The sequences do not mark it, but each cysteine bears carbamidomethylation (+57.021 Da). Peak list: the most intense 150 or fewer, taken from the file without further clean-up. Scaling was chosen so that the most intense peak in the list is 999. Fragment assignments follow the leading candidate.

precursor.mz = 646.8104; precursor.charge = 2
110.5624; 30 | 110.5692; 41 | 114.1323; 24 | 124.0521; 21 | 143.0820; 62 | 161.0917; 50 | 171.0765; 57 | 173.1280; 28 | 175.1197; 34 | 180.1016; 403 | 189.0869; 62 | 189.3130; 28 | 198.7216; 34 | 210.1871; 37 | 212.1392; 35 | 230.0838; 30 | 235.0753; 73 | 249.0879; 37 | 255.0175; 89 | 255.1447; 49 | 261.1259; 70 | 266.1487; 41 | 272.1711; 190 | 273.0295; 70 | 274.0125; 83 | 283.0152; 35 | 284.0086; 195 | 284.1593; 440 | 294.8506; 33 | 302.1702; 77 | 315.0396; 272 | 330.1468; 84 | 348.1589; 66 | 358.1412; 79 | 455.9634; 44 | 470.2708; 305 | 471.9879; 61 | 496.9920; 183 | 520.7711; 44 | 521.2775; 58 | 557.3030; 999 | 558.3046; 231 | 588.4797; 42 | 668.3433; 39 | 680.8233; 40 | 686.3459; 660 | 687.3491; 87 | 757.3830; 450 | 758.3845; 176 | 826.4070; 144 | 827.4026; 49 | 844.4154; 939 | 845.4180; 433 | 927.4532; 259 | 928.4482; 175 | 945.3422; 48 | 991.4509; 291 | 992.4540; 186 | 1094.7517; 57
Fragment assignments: 161.0917 (a2), 171.0765 (b2-18), 175.1197 (y1), 189.0869 (b2), 235.0753 (M[+15.9949]S internal), 255.1447 (y2-17), 261.1259 (LM[+15.9949] internal), 272.1711 (y2), 284.1593 (b3-18), 302.1702 (b3), 330.1468 (SLM[+15.9949]-18 internal), 348.1589 (SLM[+15.9949] internal), 470.2708 (y4), 557.3030 (y5), 558.3046 (y5 13C), 686.3459 (y6), 687.3491 (y6 13C), 757.3830 (y7), 758.3845 (y7 13C), 826.4070 (y8-18), 844.4154 (y8), 845.4180 (y8 13C), 927.4532 (y9-64), 928.4482 (y9-64 13C), 991.4509 (y9), 992.4540 (y9 13C)
Top candidate: TSLM[+15.9949]SAESPTPR
Probability: 99%
Modified residues: oxidation on M4 | Monoisotopic mass: 1291.6078 Da | Precursor mass error: -1.2 ppm | Share of listed intensity explained: 74% | Protein match: Presenilin-2 (PSEN2, P49810) | Protein positions: 18-29 | Precursor neutral mass: 1291.606 Da

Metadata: The sample is from Homo sapiens. Proteolysis was carried out with trypsin. The fragments were produced by HCD.